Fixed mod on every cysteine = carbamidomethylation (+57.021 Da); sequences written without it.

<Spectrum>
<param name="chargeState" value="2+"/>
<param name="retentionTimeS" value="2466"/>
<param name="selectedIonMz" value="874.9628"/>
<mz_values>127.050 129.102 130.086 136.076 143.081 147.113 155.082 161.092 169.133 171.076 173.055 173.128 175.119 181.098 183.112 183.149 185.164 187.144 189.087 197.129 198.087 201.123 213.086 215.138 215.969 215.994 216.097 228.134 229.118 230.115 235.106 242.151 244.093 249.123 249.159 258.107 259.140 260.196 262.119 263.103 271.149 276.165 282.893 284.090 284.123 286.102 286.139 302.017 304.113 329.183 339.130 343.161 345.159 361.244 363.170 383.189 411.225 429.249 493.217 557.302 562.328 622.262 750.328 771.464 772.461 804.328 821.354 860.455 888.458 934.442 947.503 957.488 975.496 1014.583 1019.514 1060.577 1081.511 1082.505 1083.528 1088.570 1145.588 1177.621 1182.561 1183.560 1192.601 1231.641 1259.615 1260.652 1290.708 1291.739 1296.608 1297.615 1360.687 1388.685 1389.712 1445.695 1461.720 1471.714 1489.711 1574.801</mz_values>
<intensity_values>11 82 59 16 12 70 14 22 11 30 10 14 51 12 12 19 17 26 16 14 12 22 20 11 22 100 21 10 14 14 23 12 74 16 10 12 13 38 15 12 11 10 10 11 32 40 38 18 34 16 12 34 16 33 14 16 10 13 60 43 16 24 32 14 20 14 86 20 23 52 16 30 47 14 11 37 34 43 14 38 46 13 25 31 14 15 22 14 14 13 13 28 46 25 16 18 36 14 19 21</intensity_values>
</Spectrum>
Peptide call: [Acetyl]-ASTVRPSFSLGNETLK [0.99]
Calculated mass: 1747.9105 Da; Mass error: +0.3 ppm; Protein: Xaa-Pro dipeptidase (Pepd, Q11136); Location: 2-17; Residues whose order the peaks leave open: A1-R5, P6-F8
Annotation: 129.10: y1-H2O, 130.09: y1-NH3, 147.11: y1, 260.20: y2, 284.12: b3-H2O, 361.24: y3, 383.19: b4-H2O, 557.30: b5, 860.46: a8, 888.46: b8, 957.49: b9-H2O, 975.50: b9, 1060.58: a10, 1088.57: b10, 1145.59: b11, 1192.60: y11, 1231.64: a12, 1259.62: b12, 1360.69: a13, 1388.69: b13, 1461.72: a14, 1471.71: b14-H2O, 1489.71: b14

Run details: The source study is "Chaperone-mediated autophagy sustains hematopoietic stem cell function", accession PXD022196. The sample was sourced from Mus musculus. Conditions of this sample: material: LSK cells (Lin- Sca-1+ c-Kit+ hematopoietic stem and progenitor cells); method: GeLC-MS/MS, Q Exactive HF, positive ion mode; fraction: gel band 04. Cleavage enzyme: trypsin.